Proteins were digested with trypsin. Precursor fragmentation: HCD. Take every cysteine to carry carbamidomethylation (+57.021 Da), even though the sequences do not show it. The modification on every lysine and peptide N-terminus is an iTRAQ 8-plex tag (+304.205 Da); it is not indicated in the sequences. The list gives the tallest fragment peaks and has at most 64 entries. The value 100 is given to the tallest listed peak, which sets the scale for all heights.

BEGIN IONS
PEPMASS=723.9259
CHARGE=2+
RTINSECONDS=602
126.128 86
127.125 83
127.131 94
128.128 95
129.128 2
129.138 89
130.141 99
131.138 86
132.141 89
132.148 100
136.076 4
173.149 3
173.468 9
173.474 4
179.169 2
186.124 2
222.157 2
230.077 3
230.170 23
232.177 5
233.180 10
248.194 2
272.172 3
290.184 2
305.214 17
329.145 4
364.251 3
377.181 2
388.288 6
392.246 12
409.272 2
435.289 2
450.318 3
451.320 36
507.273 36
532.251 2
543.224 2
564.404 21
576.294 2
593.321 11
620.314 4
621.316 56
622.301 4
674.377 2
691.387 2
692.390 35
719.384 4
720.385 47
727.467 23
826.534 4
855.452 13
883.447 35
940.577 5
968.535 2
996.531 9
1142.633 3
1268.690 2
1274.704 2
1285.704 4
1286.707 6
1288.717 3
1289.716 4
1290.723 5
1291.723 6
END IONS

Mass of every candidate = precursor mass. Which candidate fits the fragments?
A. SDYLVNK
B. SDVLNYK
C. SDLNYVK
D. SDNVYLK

D, SDNVYLK. b and y ion matches: 5 for A, 5 for B, 5 for C and 11 for D.

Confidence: 99%
What each peak is:
ion	m/z
b3	621.316
b4	720.385
b2	507.273
y1	451.320
a4	692.390
b5	883.447
y3	727.467
y2	564.404
cleaved tag	305.214
a5	855.452
b1	392.246
a3	593.321
b6	996.531
y5	940.577
immonium Y	136.076
internal DNV	329.145
y4	826.534
a1	364.251
a6	968.535
internal NVY	377.181